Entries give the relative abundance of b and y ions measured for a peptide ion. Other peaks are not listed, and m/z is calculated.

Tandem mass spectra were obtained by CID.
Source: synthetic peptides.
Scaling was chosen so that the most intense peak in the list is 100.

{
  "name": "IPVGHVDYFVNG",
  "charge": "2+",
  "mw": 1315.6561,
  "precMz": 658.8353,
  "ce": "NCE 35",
  "mz": [190.082,289.151,436.219,504.293,514.764,564.298,599.282,602.293,603.361,621.319,714.309,718.388,813.378,881.452,1007.458,1028.520,1106.526,1127.588],
  "intensity": [5,6,8,3,13,44,19,7,10,95,3,8,3,23,2,39,1,100],
  "label": ["y2","y3","y4","b5","b9 2+","b10 2+","y5","y11 2+","b6","b11 2+","y6","b7","y7","b8","y9","b9","y10","b10"]
}

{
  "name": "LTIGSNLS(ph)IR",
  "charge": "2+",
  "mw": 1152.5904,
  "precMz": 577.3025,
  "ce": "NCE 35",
  "mz": [175.119,215.139,288.203,328.223,341.668,385.245,413.695,455.201,470.237,472.277,520.760,568.285,586.320,682.328,699.404,769.360,826.382,866.402,939.466,979.486,1040.514],
  "intensity": [5,11,10,2,2,6,2,24,69,4,23,100,3,16,7,12,36,2,22,3,1],
  "label": ["y1","b2","y2","b3","y5 2+","b4","y7 2+","y3","y8 2+","b5","y9 2+","y4","b6","y5","b7","y6","y7","b8","y8","b9","y9"]
}

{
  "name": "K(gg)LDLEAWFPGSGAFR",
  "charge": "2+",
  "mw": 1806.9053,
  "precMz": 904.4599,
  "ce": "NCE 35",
  "mz": [322.187,356.229,450.246,471.256,537.278,584.340,594.299,691.352,713.383,784.420,838.421,970.499,1024.500,1095.537,1117.568,1214.620,1224.580,1337.664,1358.674,1452.691,1633.801],
  "intensity": [1,4,3,5,2,6,4,100,14,15,51,26,26,25,52,2,14,7,2,11,1],
  "label": ["y2","b2","y4","b3","y5","b4","y6","y7","b5","b6","y8","b7","y9","y10","b8","b9","y11","y12","b11","y13","b14"]
}

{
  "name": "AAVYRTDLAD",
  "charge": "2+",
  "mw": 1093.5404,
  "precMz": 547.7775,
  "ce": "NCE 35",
  "mz": [205.082,242.150,318.166,405.213,433.193,445.740,476.740,481.259,512.259,534.241,561.314,662.362,690.342,777.389,853.405,890.473,952.473,961.510],
  "intensity": [11,5,3,2,2,27,35,100,2,5,12,5,9,9,29,49,12,14],
  "label": ["y2","b3","y3","b4","y4","b8 2+","y8 2+","b9 2+","y9 2+","y5","b5","b6","y6","b7","y7","b8","y8","b9"]
}

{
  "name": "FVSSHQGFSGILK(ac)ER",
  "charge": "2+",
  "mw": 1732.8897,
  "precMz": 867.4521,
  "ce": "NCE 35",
  "mz": [304.162,421.208,474.267,558.267,587.351,588.822,657.352,686.326,700.435,715.875,743.347,744.384,757.457,780.396,793.918,844.489,890.416,977.448,991.557,1034.469,1048.579,1147.553,1176.637,1260.637,1313.696,1400.728,1430.743,1487.760,1559.785,1586.828],
  "intensity": [5,1,11,10,19,3,34,30,21,1,8,42,22,1,7,37,13,8,18,2,100,13,58,11,9,2,7,5,8,1],
  "label": ["y2","b4","y3","b5","y4","y10 2+","y11 2+","b6","y5","b13 2+","b7","y13 2+","y6","b14 2+","y14 2+","y7","b8","b9","y8","b10","y9","b11","y10","b12","y11","y12","b13","y13","b14","y14"]
}

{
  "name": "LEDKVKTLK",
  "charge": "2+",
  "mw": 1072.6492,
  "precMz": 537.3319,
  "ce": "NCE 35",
  "mz": [243.134,243.632,260.197,358.161,358.755,361.245,407.737,416.269,464.279,480.790,486.256,489.340,585.324,588.408,713.419,716.503,814.467,831.530,927.551,960.572],
  "intensity": [26,13,8,21,21,21,13,100,11,32,16,29,29,42,13,29,24,74,45,5],
  "label": ["b2","b4 2+","y2","b3","y6 2+","y3","b7 2+","y7 2+","b8 2+","y8 2+","b4","y4","b5","y5","b6","y6","b7","y7","b8","y8"]
}